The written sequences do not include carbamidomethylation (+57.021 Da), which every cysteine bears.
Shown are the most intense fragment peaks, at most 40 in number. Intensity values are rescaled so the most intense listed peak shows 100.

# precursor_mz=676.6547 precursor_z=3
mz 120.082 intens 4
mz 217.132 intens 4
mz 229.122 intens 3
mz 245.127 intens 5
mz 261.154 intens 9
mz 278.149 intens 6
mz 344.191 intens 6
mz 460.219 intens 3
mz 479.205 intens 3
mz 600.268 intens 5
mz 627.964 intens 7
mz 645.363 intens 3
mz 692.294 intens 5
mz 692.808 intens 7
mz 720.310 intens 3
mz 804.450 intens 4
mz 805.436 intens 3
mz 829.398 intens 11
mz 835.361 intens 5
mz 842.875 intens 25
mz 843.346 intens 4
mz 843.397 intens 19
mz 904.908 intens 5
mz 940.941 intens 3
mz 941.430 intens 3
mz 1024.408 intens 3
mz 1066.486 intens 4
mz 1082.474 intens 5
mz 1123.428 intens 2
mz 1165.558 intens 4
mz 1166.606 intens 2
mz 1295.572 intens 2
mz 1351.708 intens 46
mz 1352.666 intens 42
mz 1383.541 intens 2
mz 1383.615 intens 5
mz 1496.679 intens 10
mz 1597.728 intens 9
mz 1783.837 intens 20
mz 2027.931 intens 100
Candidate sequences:
  FPVSTLGACEHPENEVNK, 99%
Formula: C87H134N24O30S | Intensity explained: 55% | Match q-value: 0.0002 | From protein: Sodium/potassium-transporting ATPase subunit beta-3 (D915_001356, A0A4E0S2L7) | Residues: 145-162 | Protein's organism: Fasciola hepatica | Precursor neutral mass: 2026.942 Da | Stretches of unproven order: G7-H11, P12-V16
What each peak is: [(261.15, "y2"), (829.40, "y7"), (1383.62, "y12"), (692.29, "y12(2+)"), (1496.68, "y13"), (1597.73, "y14"), (842.88, "y15(2+)"), (1783.84, "y16"), (940.94, "y17(2+)"), (245.13, "b2"), (344.19, "b3"), (645.36, "b6"), (600.27, "b11(2+)"), (941.43, "b17(2+)"), (217.13, "a2"), (2027.93, "precursor"), (120.08, "Imm-F")]

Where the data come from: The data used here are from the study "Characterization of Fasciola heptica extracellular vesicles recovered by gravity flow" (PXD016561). The sample is from Fasciola hepatica. The study characterises the protein cargo of extracellular vesicles released in vitro by adult Fasciola hepatica and isolated by a gravity flow dialysis method, comparing it with vesicles from differential centrifugation, and tests their immunomodulatory effects on murine dendritic cells. The deposited data are a shotgun proteomics identification of the gravity-flow vesicles. Sample conditions: material: extracellular vesicles from excretory-secretory products; time: adult stage, 5 h culture; extract: gravity flow dialysis isolation. Digestion of the proteins employed trypsin.